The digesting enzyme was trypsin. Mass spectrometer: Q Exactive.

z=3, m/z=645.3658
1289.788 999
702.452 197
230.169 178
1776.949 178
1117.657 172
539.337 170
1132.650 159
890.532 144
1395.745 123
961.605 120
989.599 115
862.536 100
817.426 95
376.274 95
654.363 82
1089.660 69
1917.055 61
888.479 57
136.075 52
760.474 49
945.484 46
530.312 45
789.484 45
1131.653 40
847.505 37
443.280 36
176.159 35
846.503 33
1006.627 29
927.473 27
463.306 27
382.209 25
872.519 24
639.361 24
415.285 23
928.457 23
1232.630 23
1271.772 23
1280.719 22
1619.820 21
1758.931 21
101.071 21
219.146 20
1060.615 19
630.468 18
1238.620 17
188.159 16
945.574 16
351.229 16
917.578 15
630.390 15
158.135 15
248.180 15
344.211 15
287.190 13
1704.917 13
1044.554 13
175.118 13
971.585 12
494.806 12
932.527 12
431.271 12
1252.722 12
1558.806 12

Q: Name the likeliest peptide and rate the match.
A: (tmt)-K(tmt)DSTVQYDYK(tmt) (secure, 99%)

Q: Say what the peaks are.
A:
ion	m/z
y1	376.27
y2	539.34
y3	654.36
y4	817.43
y5	945.48
y6	1044.55
y8	1232.63
b2	702.45
b3	789.48
b4	890.53
b5	989.60
b6	1117.66
b7	1280.72
b8	1395.75
b9	1558.81
y5-H2O	927.47
y5-NH3	928.46
b4-H2O	872.52
b5-H2O	971.59
a4	862.54
a5	961.61
a6	1089.66
a7	1252.72
p-H2O+++	639.36
Q immonium	101.07
Y immonium	136.08
intact tag	230.17